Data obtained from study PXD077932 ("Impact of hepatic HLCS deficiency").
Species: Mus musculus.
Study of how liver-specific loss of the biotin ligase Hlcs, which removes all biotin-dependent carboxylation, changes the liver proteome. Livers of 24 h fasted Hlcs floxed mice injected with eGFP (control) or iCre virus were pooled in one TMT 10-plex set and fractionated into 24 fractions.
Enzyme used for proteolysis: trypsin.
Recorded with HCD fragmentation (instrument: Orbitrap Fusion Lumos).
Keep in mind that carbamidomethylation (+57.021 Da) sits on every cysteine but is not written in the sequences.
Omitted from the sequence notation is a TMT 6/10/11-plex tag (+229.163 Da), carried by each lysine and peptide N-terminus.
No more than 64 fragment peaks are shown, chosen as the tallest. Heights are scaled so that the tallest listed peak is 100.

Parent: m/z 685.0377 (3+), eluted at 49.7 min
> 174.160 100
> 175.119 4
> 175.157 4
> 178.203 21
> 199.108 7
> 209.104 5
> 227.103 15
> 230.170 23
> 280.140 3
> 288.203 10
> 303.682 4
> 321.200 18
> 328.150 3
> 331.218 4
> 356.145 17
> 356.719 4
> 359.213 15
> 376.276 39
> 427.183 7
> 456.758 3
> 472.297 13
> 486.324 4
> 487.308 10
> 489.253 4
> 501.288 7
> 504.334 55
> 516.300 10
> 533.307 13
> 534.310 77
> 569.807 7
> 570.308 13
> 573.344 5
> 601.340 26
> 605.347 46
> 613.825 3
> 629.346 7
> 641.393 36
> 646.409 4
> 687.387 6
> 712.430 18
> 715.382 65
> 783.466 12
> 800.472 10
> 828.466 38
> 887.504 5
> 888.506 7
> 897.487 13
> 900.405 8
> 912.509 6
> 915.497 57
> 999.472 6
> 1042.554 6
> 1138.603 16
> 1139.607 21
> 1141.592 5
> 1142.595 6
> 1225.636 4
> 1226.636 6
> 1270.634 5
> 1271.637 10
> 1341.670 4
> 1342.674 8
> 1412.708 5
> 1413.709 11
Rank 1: ELENLSPEEAAHQK (99%)
Modifications: only the fixed ones
Elemental formula: C83[13C]8H147N21[15N]2O30
Calculated mass: 2052.0893 Da
Precursor error: +0.9 ppm
Matched intensity: 61%
Bond coverage: 12 of 13
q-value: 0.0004
Precursor neutral mass: 2052.091 Da
Order not fixed by the main ion series: P7-E8
Assigned peaks:
199.108 → int PE-28
209.104 → int AH
227.103 → int PE
230.170 → tag ion
280.140 → int AAH
321.200 → y3^2
331.218 → a1
356.145 → int PEE
356.719 → y4^2
359.213 → b1
376.276 → y1
427.183 → int PEEA
456.758 → y6^2
472.297 → b2
486.324 → y2-18
487.308 → y2-17
504.334 → y2
569.807 → y8^2
573.344 → a3
601.340 → b3
641.393 → y3
687.387 → a4
712.430 → y4
715.382 → b4
783.466 → y5
800.472 → a5
828.466 → b5
887.504 → a6
897.487 → b6-18
912.509 → y6
915.497 → b6
1138.603 → y8
1139.607 → y8 M+1
1141.592 → b8
1142.595 → b8 M+1
1225.636 → y9
1270.634 → b9
1341.670 → b10
1412.708 → b11